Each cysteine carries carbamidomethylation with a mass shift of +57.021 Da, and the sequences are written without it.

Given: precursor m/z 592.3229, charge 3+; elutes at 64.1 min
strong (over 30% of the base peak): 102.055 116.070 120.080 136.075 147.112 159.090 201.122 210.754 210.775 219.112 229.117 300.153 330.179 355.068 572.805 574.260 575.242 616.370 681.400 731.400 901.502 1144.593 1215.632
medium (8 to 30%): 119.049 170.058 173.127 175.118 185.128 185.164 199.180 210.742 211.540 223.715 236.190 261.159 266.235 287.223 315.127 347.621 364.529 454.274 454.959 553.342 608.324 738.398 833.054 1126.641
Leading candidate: VEAFIAGWGLDEALKR
Probability correct: 99%
Modified residues: none
Elemental formula: C82H127N21O23
Calculated monoisotopic mass: 1773.9414 Da
Cleavages seen: 8 of 15
Peak labels:
ion	m/z
immonium E	102.055
immonium F	120.080
immonium W	159.090
y1	175.118
int. IA	185.128
a2	201.122
int. AF	219.112
b2	229.117
int. FI	261.159
b3	300.153
y10 2+	572.805
y11 2+	608.324
y5	616.370
y6	731.400
y13 2+	738.398
y8	901.502
y10	1144.593
y11	1215.632

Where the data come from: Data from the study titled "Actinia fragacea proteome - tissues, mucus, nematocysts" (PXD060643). The biological material was derived from Actinia fragacea. Recorded for this sample: extract: SDT buffer protein extract, trypsin digest. Enzyme: trypsin. MS used: Q Exactive HF.